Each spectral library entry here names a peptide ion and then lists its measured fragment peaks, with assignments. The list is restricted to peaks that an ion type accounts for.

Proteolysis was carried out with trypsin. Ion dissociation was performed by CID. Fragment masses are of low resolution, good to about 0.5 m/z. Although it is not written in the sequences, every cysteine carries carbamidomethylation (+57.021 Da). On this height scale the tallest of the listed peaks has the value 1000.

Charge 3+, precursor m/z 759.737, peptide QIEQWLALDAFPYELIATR
276.1 (rel. int. 89) (y2) / 460.0 (rel. int. 164) (y4)
481.8 (rel. int. 669) (y8(2+)) / 549.0 (rel. int. 108) (b9(2+))
555.2 (rel. int. 303) (y9(2+)) / 573.2 (rel. int. 76) (y5)
585.2 (rel. int. 582) (b10(2+)) / 658.3 (rel. int. 947) (b11(2+))
685.1 (rel. int. 105) (b5) / 704.8 (rel. int. 104) (y12(2+))
740.4 (rel. int. 103) (y13(2+)) / 797.2 (rel. int. 69) (y14(2+))
798.1 (rel. int. 131) (b6) / 852.7 (rel. int. 148) (b14(2+))
869.2 (rel. int. 179) (b7) / 870.2 (rel. int. 68) (b7 iso1)
909.3 (rel. int. 106) (b15(2+)) / 962.2 (rel. int. 1000) (y8)
963.3 (rel. int. 725) (y8 iso1) / 1001.4 (rel. int. 201) (b17(2+))
1051.8 (rel. int. 93) (b18(2+)) / 1109.3 (rel. int. 260) (y9)
1110.3 (rel. int. 188) (y9 iso1) / 1168.3 (rel. int. 254) (b10)
1315.4 (rel. int. 218) (b11)
Confidence in the match: confident, 99%

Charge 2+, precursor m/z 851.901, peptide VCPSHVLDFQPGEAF
520.1 (rel. int. 1000) (y5) / 521.1 (rel. int. 368) (y5 iso1)
630.0 (rel. int. 91) (y6-H2O or y11(2+)) / 648.0 (rel. int. 205) (y6)
649.1 (rel. int. 80) (y6 iso1) / 680.1 (rel. int. 63) (b6)
722.3 (rel. int. 165) (y13(2+)) / 734.1 (rel. int. 304) (b13(2+))
769.3 (rel. int. 665) (b14(2+)) / 793.2 (rel. int. 114) (b7)
795.1 (rel. int. 110) (y7) / 842.6 (rel. int. 104) (prec-H2O(2+))
908.2 (rel. int. 79) (b8) / 910.2 (rel. int. 78) (y8)
1055.2 (rel. int. 267) (b9) / 1056.1 (rel. int. 171) (b9 iso1)
1183.2 (rel. int. 873) (b10) / 1184.2 (rel. int. 718) (b10 iso1)
Confidence in the match: confident, 99%